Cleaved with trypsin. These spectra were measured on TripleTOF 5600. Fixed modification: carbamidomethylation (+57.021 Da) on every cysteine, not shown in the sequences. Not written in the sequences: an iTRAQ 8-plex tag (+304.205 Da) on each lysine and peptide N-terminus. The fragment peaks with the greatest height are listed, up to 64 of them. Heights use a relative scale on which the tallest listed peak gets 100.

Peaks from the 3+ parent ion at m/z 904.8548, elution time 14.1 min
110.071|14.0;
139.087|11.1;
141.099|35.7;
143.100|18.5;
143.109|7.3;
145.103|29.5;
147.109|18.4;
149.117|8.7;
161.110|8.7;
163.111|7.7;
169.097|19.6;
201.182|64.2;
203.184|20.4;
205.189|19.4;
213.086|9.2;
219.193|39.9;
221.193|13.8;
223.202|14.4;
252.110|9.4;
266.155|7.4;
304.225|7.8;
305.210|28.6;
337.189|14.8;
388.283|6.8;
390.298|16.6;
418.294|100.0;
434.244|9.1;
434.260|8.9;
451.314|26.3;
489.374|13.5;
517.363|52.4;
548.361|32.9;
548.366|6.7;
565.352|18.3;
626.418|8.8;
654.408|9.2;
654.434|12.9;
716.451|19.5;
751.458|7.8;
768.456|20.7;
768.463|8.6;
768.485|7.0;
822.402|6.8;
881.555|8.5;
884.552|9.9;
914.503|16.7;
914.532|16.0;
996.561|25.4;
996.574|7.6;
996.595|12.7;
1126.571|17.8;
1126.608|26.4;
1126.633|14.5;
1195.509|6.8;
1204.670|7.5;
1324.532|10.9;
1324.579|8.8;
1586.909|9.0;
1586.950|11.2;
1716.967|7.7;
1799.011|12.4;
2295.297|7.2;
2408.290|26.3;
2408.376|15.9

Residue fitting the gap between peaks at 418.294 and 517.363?
Here the gap is 99.069, a match for valine (V) with its residue mass of 99.068.

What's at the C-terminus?
Residue: lysine (K).

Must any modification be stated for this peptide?
No reportable modification.

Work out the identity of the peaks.
451.314 = y1+ +K | 565.352 = y2+ +N | 751.458 = y4+ +SV | 914.532 = y5+ +Y | 1126.608 = y7+ +PD | 1716.967 = y10+ +ASK | 2295.297 = y15+ | 418.294 = b1+ +L | 517.363 = b2+ +V | 654.434 = b3+ +H | 768.463 = b4+ +N | 881.555 = b5+ +I | 996.574 = b6+ +D | 1586.950 = b9+ +ASK | 1799.011 = b11+ +PD | 390.298 = a1+ | 489.374 = a2+ | 626.418 = a3+ | 110.071 = Imm-H | 305.210 = whole tag

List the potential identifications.
LVHNIDASKPDYSVNK
Posterior probability: 99%

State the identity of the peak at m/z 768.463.
For m/z 768.463, the assignment is b4+: the first 4 residues (LVHN), charge 1+.

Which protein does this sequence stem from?
Cupin type-1 domain-containing protein (Ahy_A03g010686, A0A445DN63), residues 248 to 263.